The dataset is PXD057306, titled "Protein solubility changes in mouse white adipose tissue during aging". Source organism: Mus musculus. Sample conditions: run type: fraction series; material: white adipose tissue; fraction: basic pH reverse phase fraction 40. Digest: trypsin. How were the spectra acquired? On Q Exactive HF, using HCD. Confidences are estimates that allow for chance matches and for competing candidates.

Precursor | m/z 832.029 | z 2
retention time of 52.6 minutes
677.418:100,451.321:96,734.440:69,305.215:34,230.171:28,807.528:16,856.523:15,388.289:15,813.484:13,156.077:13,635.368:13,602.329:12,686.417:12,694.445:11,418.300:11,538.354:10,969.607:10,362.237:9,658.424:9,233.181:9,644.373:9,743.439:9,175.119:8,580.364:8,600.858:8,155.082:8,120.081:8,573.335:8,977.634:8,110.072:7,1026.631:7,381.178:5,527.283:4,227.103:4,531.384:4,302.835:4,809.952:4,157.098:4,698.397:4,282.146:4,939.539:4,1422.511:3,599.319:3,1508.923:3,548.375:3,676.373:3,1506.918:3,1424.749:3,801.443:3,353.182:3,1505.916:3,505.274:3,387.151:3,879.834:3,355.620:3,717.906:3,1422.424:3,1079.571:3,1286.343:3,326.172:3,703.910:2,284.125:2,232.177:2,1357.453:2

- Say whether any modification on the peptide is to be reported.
  Yes, this peptide carries a TMTpro tag on the N-terminus and a TMTpro tag on K11.

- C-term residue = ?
  That is lysine (K).

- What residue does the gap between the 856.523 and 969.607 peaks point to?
  It works out to 113.084, which fits leucine or isoleucine (L/I) (residue mass 113.084).

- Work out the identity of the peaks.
  y1+ +K(tmtpro) (451.321); y2+ +S (538.354); y4+ +GV (694.445); y5+ +I (807.528); y7+ +GL (977.634); b1+ +(tmtpro)-G (362.237); b3+ +PN (573.335); b4+ +I (686.417); b5+ +G (743.439); b6+ +L (856.523); b7+ +I (969.607); b8+ +G (1026.631); y4-NH3+ (677.418); a4+ (658.424); internal GV (157.098); tag ion (305.215)

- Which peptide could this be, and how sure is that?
  (tmtpro)-GPNIGLIGVSK(tmtpro), probability 99%

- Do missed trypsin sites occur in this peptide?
  Count: 0.